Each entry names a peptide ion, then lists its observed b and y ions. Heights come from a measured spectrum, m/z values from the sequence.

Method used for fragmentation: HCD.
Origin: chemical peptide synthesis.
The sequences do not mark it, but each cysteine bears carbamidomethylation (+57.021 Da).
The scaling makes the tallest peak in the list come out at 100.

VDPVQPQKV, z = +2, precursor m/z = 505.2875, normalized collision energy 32
[118.086, 5] <y1+>
[215.103, 34] <b2+>
[246.181, 22] <y2+>
[312.155, 10] <b3+>
[374.240, 5] <y3+>
[398.240, 100] <y7++>
[411.224, 3] <b4+>
[455.753, 6] <y8++>
[471.293, 92] <y4+>
[539.282, 4] <b5+>
[599.351, 20] <y5+>
[698.420, 18] <y6+>
[795.472, 66] <y7+>
[910.499, 11] <y8+>

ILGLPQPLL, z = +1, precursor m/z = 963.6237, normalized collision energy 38
[227.175, 36] <b2+>
[245.186, 28] <y2+>
[284.197, 81] <b3+>
[342.239, 100] <y3+>
[397.281, 5] <b4+>
[470.297, 2] <y4+>
[494.334, 2] <b5+>
[567.350, 6] <y5+>

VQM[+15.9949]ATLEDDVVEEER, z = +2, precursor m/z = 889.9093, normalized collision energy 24
[175.119, 7] <y1+>
[228.134, 58] <b2+>
[304.162, 13] <y2+>
[375.170, 35] <b3+>
[433.204, 20] <y3+>
[446.207, 25] <b4+>
[547.254, 19] <b5+>
[562.247, 39] <y4+>
[660.339, 18] <b6+>
[661.315, 30] <y5+>
[667.310, 2] <y11++>
[702.828, 1] <y12++>
[760.384, 11] <y6+>
[776.346, 46] <y13++>
[789.381, 9] <b7+>
[840.375, 23] <y14++>
[875.411, 19] <y7+>
[904.408, 4] <b8+>
[990.437, 53] <y8+>
[1019.435, 4] <b9+>
[1118.503, 7] <b10+>
[1119.480, 100] <y9+>
[1217.572, 6] <b11+>
[1232.564, 71] <y10+>
[1333.612, 64] <y11+>
[1346.614, 2] <b12+>
[1404.649, 56] <y12+>
[1475.657, 2] <b13+>
[1551.684, 47] <y13+>

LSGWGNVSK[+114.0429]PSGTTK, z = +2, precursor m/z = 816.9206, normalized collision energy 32
[147.113, 3] <y1+>
[201.123, 4] <b2+>
[248.160, 5] <y2+>
[258.145, 2] <b3+>
[349.208, 3] <y3+>
[406.230, 7] <y4+>
[444.224, 5] <b4+>
[493.262, 5] <y5+>
[501.246, 6] <b5+>
[509.780, 1] <y9++>
[566.801, 1] <y10++>
[590.314, 100] <y6+>
[595.312, 5] <y11++>
[615.289, 3] <b6+>
[688.352, 3] <y12++>
[714.357, 5] <b7+>
[716.863, 4] <y13++>
[760.379, 5] <y14++>
[801.389, 1] <b8+>
[832.452, 16] <y7+>
[919.484, 51] <y8+>
[1018.553, 18] <y9+>
[1043.527, 4] <b9+>
[1132.596, 12] <y10+>
[1189.617, 33] <y11+>
[1432.718, 2] <y13+>

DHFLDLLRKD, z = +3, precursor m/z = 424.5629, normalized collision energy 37
[134.045, 12] <y1+>
[253.093, 100] <b2+>
[262.140, 12] <y2+>
[322.708, 16] <y5++>
[380.222, 7] <y6++>
[400.162, 52] <b3+>
[418.241, 21] <y3+>
[510.298, 4] <y8++>
[513.246, 13] <b4+>
[531.325, 49] <y4+>
[628.273, 12] <b5+>
[644.409, 19] <y5+>
[759.436, 28] <y6+>
[872.520, 5] <y7+>

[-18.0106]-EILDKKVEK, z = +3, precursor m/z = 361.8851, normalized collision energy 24
[147.113, 11] <y1+>
[188.116, 2] <y3++>
[225.123, 7] <b2+>
[252.163, 5] <y4++>
[276.155, 6] <y2+>
[316.211, 83] <y5++>
[338.207, 11] <b3+>
[373.724, 84] <y6++>
[375.224, 13] <y3+>
[404.750, 5] <b7++>
[430.266, 100] <y7++>
[453.234, 5] <b4+>
[469.271, 10] <b8++>
[486.808, 3] <y8++>
[503.319, 12] <y4+>
[631.414, 5] <y5+>
[709.424, 2] <b6+>
[746.441, 5] <y6+>

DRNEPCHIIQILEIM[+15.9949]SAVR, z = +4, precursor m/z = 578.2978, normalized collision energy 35
[175.119, 12] <y1+>
[274.187, 5] <y2+>
[290.150, 4] <y5++>
[345.224, 7] <y3+>
[346.692, 9] <y6++>
[421.868, 3] <b10+++>
[432.257, 37] <y4+>
[455.185, 24] <b7++>
[511.727, 31] <b8++>
[515.221, 3] <b4+>
[568.269, 32] <b9++>
[579.292, 33] <y5+>
[632.299, 100] <b10++>
[688.841, 41] <b11++>
[692.376, 11] <y6+>
[732.386, 2] <y18+++>
[745.383, 9] <b12++>
[772.304, 2] <b6+>
[809.904, 15] <b13++>
[821.419, 11] <y7+>
[909.363, 3] <b7+>
[934.503, 1] <y8+>
[1022.447, 2] <b8+>
[1135.531, 2] <b9+>

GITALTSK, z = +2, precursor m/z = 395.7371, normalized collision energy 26
[147.113, 3] <y1+>
[171.113, 16] <b2+>
[234.145, 9] <y2+>
[272.160, 4] <b3+>
[310.684, 5] <y6++>
[335.193, 15] <y3+>
[448.277, 19] <y4+>
[519.314, 19] <y5+>
[620.361, 100] <y6+>